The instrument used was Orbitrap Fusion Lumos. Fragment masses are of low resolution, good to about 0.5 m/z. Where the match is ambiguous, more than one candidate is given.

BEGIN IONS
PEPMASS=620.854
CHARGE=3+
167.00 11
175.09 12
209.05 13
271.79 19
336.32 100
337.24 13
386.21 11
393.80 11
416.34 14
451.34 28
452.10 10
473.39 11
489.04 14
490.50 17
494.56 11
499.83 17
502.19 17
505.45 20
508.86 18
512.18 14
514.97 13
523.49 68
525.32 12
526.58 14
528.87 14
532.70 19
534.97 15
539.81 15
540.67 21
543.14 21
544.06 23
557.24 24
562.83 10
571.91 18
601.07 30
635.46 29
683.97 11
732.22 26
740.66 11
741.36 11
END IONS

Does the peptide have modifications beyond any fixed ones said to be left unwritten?
Yes (phosphorylation on S2, phosphorylation on S4 and phosphorylation on S6).

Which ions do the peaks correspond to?
175.09 = y(1), 386.21 = y(3), 336.32 = y(5)++, 393.80 = y(6)++, 451.34 = y(7)++, 508.86 = y(8)++, 525.32 = y(4)-NH3

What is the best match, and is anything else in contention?
NS(+79.97)NS(+79.97)DS(+79.97)DDDERPNR
Assignment confidence: very high, 99%

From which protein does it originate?
RNA polymerase-associated protein CTR9 homolog (Ctr9, Q62018), residues 1036 to 1049.

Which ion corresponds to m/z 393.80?
m/z 393.80 represents y(6)++, namely the last 6 residues (DERPNR), charge 2+.